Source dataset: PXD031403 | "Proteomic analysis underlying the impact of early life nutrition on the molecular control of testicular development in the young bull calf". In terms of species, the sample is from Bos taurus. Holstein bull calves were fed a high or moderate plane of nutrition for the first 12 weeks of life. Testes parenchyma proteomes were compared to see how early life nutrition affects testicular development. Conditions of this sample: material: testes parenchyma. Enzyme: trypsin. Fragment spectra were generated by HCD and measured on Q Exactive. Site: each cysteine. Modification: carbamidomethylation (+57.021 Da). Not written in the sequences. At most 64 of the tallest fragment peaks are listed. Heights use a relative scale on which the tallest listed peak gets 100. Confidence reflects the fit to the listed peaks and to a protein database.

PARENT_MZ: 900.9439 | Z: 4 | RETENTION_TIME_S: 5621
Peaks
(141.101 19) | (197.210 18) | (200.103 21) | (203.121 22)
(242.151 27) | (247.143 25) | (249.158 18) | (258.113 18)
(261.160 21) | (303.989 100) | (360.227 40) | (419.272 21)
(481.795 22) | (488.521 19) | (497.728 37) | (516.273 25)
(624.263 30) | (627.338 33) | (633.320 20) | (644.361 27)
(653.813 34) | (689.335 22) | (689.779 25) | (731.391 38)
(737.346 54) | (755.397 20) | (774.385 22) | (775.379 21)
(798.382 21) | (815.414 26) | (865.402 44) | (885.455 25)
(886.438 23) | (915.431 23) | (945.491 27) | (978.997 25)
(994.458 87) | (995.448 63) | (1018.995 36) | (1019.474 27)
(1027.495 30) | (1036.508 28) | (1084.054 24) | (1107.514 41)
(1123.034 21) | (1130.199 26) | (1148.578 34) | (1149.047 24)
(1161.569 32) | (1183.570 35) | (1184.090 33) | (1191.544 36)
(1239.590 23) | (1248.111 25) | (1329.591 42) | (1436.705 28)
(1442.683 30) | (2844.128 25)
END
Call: LHDEEIQELQAQIQEQHVQIDMDVSKPDLTA (confidence 99%)
Modified residues: none
Molecular formula: C153H246N42O56S
Precursor error: +1.4 ppm
From protein: Vimentin (VIM, P48616)
Residues the ladder does not order: L1-E5, Q14-Q19, D21-M22, D23-V24, P27-A31
Assignments:
497.728: b8++
516.273: y5
624.263: b5
627.338: y6-NH3
644.361: y6
653.813: b11++
731.391: y7
737.346: b6
774.385: b13++
865.402: b7
945.491: y9
994.458: b8
1018.995: y18-NH3++
1027.495: y18++
1084.054: y19++
1107.514: b9
1149.047: b19++
1183.570: y21++
1191.544: y11